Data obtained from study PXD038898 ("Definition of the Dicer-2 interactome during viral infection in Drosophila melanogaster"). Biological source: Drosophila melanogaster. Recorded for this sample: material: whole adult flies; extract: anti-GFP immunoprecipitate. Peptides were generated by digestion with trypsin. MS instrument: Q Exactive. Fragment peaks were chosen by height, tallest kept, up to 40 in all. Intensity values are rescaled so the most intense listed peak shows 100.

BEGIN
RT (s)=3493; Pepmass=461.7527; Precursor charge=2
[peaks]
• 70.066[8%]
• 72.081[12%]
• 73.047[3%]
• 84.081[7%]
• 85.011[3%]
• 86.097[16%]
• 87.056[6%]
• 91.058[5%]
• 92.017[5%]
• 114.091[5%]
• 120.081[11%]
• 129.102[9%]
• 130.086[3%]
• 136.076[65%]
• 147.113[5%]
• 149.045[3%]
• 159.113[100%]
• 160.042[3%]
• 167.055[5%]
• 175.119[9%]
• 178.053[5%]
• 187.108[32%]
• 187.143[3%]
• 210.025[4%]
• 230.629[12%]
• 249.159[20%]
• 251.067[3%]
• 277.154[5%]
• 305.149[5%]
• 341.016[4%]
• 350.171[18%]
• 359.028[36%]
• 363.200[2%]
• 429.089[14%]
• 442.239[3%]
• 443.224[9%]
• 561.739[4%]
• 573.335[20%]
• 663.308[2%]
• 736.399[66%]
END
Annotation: 175.119 [y1], 363.200 [y3], 230.629 [y4^2+], 573.335 [y5], 736.399 [y6], 187.108 [b2], 350.171 [b3], 442.239 [y4-H2O], 443.224 [y4-NH3], 159.113 [a2], 249.159 [internal YL-CO], 277.154 [internal YL], 70.066 [immonium P], 72.081 [immonium V], 86.097 [immonium L/I], 136.076 [immonium Y]
Top candidate: SVYLPSTR (high, 99%)
Modifications: none | Calculated monoisotopic mass: 921.4920 Da | Matched intensity: 72% | Cleavages seen: 5 of 7 | Protein's organism: Drosophila melanogaster